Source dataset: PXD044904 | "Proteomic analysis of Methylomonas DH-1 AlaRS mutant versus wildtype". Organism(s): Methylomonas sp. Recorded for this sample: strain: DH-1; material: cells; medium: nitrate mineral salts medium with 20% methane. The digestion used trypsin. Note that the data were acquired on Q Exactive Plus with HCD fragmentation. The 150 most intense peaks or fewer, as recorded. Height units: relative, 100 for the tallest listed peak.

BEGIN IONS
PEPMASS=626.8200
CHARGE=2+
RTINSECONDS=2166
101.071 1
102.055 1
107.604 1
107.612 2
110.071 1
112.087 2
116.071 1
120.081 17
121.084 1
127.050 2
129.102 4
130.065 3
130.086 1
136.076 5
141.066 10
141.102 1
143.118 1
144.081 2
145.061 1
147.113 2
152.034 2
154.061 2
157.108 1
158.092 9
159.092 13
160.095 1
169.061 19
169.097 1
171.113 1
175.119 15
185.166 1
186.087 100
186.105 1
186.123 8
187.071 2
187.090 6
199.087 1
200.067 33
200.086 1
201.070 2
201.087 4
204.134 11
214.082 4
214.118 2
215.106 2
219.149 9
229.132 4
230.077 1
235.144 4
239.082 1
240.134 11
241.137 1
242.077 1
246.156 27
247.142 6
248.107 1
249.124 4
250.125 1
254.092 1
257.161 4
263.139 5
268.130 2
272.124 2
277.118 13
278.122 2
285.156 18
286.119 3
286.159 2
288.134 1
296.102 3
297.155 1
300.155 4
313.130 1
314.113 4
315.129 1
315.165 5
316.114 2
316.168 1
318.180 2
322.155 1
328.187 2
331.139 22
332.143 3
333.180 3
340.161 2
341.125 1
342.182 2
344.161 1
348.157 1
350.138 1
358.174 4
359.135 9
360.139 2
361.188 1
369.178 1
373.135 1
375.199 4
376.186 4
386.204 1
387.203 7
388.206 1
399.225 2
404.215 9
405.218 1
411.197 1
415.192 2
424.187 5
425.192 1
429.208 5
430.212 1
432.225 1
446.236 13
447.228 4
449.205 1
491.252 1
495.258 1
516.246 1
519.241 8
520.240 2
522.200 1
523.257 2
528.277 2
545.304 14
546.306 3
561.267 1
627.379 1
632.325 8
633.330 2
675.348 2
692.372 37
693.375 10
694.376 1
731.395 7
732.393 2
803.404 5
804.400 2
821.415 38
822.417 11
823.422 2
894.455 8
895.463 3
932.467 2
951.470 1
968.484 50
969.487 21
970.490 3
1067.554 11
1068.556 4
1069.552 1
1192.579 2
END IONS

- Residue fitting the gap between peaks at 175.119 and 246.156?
  The separation is 71.037, consistent with alanine (A) at residue mass 71.037.

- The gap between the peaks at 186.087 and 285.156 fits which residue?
  Spacing 99.069 -> valine (V), residue mass 99.068.

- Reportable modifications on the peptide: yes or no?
  No, none to report.

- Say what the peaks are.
  b2 186.087, y8 968.484, y7 821.415, y6 692.372, y2 246.156, y8 M+1 969.487, b2-NH3 169.061, b3 285.156, immonium F 120.081, y1 175.119, y5 545.304, int(FE) 277.118, y4 446.236, y7 M+1 822.417, y9 1067.554, y6 M+1 693.375, int(VF-CO) 219.149, a2 158.092, int(NV-CO) 186.123, int(VF) 247.142, y4-NH3 429.208, int(FEF) 424.187, y7-H2O 803.404, int(AE) 201.087, y2-NH3 229.132, int(FE-CO) 249.124, a3 257.161, y3-NH3 358.174, y9 M+1 1068.556, int(VFE) 376.186, y3 375.199, int(VAE) 300.155, y8 M+2 970.490, y5 M+1 546.306, int(VFEF) 523.257, int(NV) 214.118, y7-H2O M+1 804.400, b3-NH3 268.130, y7 M+2 823.422, y5-NH3 528.277, int(FVA) 318.180, b3 M+1 286.159, int(AEA) 272.124, immonium R-NH3 112.087, y6-NH3 675.348, int(FE) M+1 278.122, int(NVF) 361.188, y6 M+2 694.376, int(VA-CO) 143.118, y4-NH3 M+1 430.212, int(VA) 171.113, int(FEF) M+1 425.192, int(FE-CO) M+1 250.125, immonium E 102.055, immonium F M+1 121.084, b4 432.225, b5 561.267, y9 M+2 1069.552, y1-H2O 157.108

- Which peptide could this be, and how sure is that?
  ANVFEFVAEAR (confident)

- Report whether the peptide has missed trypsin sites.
  None.